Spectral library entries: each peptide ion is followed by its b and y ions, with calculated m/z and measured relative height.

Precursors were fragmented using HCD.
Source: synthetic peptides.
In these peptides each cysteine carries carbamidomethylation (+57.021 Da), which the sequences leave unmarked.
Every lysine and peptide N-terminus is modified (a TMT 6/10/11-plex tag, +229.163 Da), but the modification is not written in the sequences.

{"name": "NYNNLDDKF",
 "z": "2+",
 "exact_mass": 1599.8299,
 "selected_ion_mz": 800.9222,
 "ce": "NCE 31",
 "peak_list": [[344.213, 330, "b1"], [507.276, 180, "b2"], [523.344, 990, "y2"], [621.319, 250, "b3"], [638.371, 620, "y3"], [718.383, 370, "b8²⁺"], [735.362, 290, "b4"], [753.398, 260, "y4"], [848.446, 140, "b5"], [866.482, 170, "y5"], [963.473, 760, "b6"], [980.525, 190, "y6"], [1078.500, 1000, "b7"], [1094.568, 280, "y7"], [1257.631, 270, "y8"]]}

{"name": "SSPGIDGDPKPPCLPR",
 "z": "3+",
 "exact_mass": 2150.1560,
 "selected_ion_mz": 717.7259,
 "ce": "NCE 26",
 "peak_list": [[175.119, 22, "y1"], [404.234, 22, "b2"], [597.355, 1000, "y8²⁺"], [683.379, 99, "y10²⁺"], [706.893, 66, "b10²⁺"], [739.392, 44, "y6"], [786.419, 77, "b6"], [874.472, 22, "y14²⁺"], [940.503, 11, "b14²⁺"], [958.468, 341, "b8"]]}

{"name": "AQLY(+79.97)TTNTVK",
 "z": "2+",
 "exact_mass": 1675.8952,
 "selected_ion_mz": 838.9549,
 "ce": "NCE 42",
 "peak_list": [[301.207, 860, "b1"], [376.276, 940, "y1"], [429.266, 1000, "b2"], [475.344, 230, "y2"], [542.350, 370, "b3"], [576.392, 150, "y3"], [690.435, 80, "y4"], [785.380, 120, "b4"], [791.482, 100, "y5"], [886.427, 40, "b5"], [892.530, 50, "y6"], [1101.518, 10, "b7"]]}

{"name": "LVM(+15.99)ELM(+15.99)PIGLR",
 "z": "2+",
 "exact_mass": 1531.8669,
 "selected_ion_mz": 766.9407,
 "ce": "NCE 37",
 "peak_list": [[175.119, 470, "y1"], [288.203, 20, "y2"], [343.254, 1000, "b1"], [345.224, 100, "y3"], [442.323, 530, "b2"], [555.361, 290, "y5"], [589.358, 60, "b3"], [718.401, 200, "b4"], [815.481, 50, "y7"], [831.485, 170, "b5"], [944.523, 50, "y8"], [978.520, 90, "b6"], [1190.627, 20, "y10"]]}